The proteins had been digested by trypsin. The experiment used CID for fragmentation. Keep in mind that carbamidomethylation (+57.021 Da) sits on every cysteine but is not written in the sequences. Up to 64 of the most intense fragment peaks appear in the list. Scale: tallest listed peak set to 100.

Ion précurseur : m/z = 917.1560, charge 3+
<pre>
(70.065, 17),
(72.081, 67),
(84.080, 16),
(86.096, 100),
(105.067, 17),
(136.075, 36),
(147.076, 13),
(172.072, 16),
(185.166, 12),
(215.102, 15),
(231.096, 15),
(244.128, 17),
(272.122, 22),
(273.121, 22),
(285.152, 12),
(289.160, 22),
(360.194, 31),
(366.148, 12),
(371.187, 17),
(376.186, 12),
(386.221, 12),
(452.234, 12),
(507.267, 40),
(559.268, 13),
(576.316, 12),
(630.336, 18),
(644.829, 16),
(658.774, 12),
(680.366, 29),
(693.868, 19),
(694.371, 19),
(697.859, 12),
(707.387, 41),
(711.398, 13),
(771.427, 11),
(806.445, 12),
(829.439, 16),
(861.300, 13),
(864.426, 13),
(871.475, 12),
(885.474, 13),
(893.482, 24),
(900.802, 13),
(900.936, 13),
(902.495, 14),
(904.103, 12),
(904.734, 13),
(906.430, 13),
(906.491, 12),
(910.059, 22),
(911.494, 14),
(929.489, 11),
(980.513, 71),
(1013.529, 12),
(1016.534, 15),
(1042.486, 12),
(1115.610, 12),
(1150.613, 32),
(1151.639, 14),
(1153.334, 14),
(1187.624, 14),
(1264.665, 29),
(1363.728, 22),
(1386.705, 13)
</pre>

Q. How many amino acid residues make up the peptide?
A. Peptide length = 27 residues.

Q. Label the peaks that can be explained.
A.
  86.096 imm. L/I
  980.513 y10
  72.081 imm. V
  707.387 y7
  507.267 y5
  1150.613 y12
  360.194 y4
  1264.665 y13
  893.482 y9
  289.160 y3
  272.122 internal-VDG
  1363.728 y14
  694.371 b13^2+ isotope
  693.868 b13^2+
  244.128 internal-DK
  84.080 imm. K-NH3
  172.072 internal-NG
  1016.534 b9
  215.102 internal-VD
  911.494 precursor-NH3^3+
  885.474 b17^2+
  1386.705 b13
  806.445 y8
  185.166 a2
  1013.529 b20-NH3^2+
  1115.610 b10
  285.152 internal-NGI
  452.234 b8^2+

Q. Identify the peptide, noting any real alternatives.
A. VLDKFDQGIVDGVVNGISSVSLFAGGR
Conf.: 0.99

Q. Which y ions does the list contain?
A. y3, y4, y5, y7, y8, y9, y10, y12, y13 and y14.